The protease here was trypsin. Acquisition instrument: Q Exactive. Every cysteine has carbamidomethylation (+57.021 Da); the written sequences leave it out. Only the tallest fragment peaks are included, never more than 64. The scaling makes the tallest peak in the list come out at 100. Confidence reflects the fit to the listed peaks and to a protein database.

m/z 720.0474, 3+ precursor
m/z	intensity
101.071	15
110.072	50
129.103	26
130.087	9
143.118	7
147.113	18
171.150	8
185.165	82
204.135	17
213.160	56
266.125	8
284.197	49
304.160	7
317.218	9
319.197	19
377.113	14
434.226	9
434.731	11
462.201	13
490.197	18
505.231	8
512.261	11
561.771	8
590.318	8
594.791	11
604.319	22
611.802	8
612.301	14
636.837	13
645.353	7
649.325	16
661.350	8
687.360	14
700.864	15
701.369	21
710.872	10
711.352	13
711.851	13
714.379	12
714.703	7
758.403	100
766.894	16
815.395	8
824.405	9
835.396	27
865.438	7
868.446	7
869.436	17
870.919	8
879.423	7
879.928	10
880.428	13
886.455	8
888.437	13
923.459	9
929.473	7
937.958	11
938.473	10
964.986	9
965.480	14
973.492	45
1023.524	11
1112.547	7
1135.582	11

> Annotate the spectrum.
y1 at 147.113 | y3 at 319.197 | y4 at 434.226 | y6 at 590.318 | y7 at 661.350 | y8 at 758.403 | y9 at 886.455 | y10 at 1023.524 | y10²⁺ at 512.261 | y15²⁺ at 766.894 | y16²⁺ at 824.405 | y17²⁺ at 888.437 | y18²⁺ at 937.958 | y19²⁺ at 973.492 | y19³⁺ at 649.325 | b2 at 213.160 | b3 at 284.197 | b12²⁺ at 636.837 | b13²⁺ at 700.864 | y1-H2O at 129.103 | y1-NH3 at 130.087 | y9-H2O at 868.446 | y9-NH3 at 869.436 | y9-H2O²⁺ at 434.731 | y16-H2O²⁺ at 815.395 | y17-H2O²⁺ at 879.423 | y17-NH3²⁺ at 879.928 | y19-NH3²⁺ at 964.986 | a2 at 185.165 | precursor-NH3³⁺ at 714.379 | int(HQ) at 266.125 | Imm-Q at 101.071 | Imm-H at 110.072 | b13²⁺ M+1 at 701.369 | y17-NH3²⁺ M+1 at 880.428 | y19-NH3²⁺ M+1 at 965.480

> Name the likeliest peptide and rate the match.
1. VIAVQDHTGTIHQPAGVDTAK (99%)